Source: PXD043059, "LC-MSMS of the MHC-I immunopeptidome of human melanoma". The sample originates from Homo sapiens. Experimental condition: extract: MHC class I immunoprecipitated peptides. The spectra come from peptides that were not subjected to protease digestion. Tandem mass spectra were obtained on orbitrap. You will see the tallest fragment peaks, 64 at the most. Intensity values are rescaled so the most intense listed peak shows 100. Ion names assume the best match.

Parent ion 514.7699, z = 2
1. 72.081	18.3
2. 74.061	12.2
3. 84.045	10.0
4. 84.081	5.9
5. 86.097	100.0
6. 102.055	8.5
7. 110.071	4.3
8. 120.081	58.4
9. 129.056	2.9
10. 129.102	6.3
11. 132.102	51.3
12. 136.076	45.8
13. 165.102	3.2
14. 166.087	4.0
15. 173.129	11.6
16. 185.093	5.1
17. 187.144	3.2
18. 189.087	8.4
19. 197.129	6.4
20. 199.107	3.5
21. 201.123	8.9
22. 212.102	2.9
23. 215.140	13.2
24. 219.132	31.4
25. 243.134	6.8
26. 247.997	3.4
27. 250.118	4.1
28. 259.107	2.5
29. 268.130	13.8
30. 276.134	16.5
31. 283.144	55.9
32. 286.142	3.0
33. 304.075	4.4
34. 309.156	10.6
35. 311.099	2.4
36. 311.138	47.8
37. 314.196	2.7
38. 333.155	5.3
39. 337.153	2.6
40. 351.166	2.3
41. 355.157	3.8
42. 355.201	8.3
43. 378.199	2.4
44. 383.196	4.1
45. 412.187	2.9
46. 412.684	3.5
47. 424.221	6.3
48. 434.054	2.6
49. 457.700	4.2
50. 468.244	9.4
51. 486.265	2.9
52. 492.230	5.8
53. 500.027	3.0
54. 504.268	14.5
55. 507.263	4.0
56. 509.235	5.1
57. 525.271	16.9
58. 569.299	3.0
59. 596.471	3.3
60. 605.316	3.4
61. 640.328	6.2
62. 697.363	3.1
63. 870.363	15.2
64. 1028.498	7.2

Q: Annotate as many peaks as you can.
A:
132.102	y1+ +L
219.132	y2+ +S
504.268	y5+ +PST
605.316	y6+ +T
311.138	b2+ +FY
424.221	b3+ +I
525.271	b4+ +T
201.123	y2-H2O+
507.263	b4-H2O+
283.144	a2+
185.093	internal PS
187.144	internal IT-CO
189.087	internal ST
197.129	internal IT-H2O
199.107	internal TP
215.140	internal IT
378.199	internal YIT
74.061	T immonium
86.097	L/I immonium
120.081	F immonium
136.076	Y immonium

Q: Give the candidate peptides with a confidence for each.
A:
#1 FYITPSTSL (99%)

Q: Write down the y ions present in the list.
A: y1, y2, y5 and y6.

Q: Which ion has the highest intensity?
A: The peak at m/z 86.097 is assigned to L/I immonium, which represents the immonium ion of leucine or isoleucine.

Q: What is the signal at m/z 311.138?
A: The ion at m/z 311.138 is b2+, corresponding to the first 2 residues (FY), charge 1+.